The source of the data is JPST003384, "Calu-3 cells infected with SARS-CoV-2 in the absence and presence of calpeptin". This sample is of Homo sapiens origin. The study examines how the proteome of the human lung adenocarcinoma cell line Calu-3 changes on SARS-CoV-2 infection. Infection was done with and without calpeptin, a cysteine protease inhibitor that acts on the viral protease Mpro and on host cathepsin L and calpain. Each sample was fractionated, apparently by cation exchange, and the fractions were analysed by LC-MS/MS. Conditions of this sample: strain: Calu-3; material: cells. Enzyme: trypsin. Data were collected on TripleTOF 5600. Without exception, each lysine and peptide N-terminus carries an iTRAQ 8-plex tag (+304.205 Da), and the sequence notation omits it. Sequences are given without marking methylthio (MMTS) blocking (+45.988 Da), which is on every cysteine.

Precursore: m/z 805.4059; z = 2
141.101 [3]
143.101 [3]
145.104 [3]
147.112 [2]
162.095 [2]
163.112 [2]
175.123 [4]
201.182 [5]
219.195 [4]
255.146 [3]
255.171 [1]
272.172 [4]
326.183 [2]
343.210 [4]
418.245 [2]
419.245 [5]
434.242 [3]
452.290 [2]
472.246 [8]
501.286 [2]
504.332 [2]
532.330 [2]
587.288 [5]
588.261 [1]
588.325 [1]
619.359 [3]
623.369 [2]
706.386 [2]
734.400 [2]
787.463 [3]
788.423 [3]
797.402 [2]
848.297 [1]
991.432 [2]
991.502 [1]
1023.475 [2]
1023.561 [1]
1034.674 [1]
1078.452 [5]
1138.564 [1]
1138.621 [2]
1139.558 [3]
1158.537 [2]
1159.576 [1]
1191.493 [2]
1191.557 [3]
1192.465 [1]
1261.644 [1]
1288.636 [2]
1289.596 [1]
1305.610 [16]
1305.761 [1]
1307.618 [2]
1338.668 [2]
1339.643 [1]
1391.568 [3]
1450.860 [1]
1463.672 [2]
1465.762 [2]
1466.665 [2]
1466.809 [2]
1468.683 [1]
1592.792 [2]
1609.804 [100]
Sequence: NLSSTTDDEAPR
Certainty: confident, 99%
PTMs: only the fixed ones | Chemical formula: C58[13C]7H108N19[15N]O27 | Bonds covered: 7 of 11 | Species: Homo sapiens | Observed mass: 1608.797 Da | Order not fixed by the main ion series: S4-D7, P11-R12
Ions assigned: 1609.804 = prec, 472.246 = y4, 587.288 = y5, 1078.452 = y10, 272.172 = y2, 343.210 = y3, 255.146 = y2-NH3, 1191.557 = y11, 991.432 = y9, 532.330 = b2, 326.183 = y3-NH3, 1138.564 = b8